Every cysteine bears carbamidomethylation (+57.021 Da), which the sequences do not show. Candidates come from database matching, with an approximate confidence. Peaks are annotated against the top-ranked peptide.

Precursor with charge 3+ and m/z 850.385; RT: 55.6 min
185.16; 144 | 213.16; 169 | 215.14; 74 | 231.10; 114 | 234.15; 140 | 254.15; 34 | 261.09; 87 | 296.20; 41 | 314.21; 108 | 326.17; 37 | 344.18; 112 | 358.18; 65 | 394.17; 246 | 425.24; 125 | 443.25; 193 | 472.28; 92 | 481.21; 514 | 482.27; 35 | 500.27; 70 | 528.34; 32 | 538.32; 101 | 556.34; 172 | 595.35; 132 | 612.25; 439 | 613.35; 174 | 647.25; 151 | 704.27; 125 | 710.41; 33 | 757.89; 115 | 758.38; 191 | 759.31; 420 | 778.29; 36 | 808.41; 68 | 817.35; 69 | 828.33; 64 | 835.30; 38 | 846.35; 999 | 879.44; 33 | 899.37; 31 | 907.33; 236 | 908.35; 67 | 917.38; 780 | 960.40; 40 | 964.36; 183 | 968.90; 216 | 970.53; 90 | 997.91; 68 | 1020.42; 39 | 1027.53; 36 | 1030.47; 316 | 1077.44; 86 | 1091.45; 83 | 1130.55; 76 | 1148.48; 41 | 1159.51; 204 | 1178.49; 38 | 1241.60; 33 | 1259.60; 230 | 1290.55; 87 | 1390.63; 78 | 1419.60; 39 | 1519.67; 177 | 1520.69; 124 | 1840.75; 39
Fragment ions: 185.16 a2, 213.16 b2, 215.14 internal LT, 231.10 internal TE, 234.15 y2, 261.09 internal EM, 296.20 b3-H2O, 314.21 b3, 326.17 internal LTE-H2O, 344.18 internal LTE, 358.18 internal PPY, 394.17 y3, 425.24 b4-H2O, 443.25 b4, 481.21 y4, 538.32 b5-H2O, 556.34 b5, 595.35 b6-H2O, 612.25 y5, 613.35 b6, 647.25 internal PPYCE, 710.41 b7, 759.31 y6, 778.29 internal PPYCEM, 828.33 y7-H2O, 846.35 y7, 899.37 y8-H2O, 917.38 y8, 960.40 y16-NH3 2+, 968.90 y16 2+, 970.53 b9, 1030.47 y9, 1130.55 b10, 1159.51 y10, 1259.60 b11, 1290.55 y11, 1390.63 b12, 1419.60 y12, 1519.67 b13
Best candidate: VLTELGPPYCEMELASFMSCSK, probability 99%
Formula: C110H173N25O36S4; Bond coverage: 18 of 21; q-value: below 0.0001; Source protein: alanine transaminase (NEZAVI_LOCUS8323, A0A9P0HAM7); Position in protein: 208-229; Species: Nezara viridula; Measured neutral mass: 2548.133 Da; Residues whose order the peaks leave open: V1-L2, P8-Y9, S21-K22

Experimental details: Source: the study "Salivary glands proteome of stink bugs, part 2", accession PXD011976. Source organism: Nezara viridula. Recorded for this sample: material: salivary glands; sex and stage: mature female; extract: soluble protein extract, trypsin digest. The sample was digested using trypsin. Acquisition was done on Q Exactive Plus.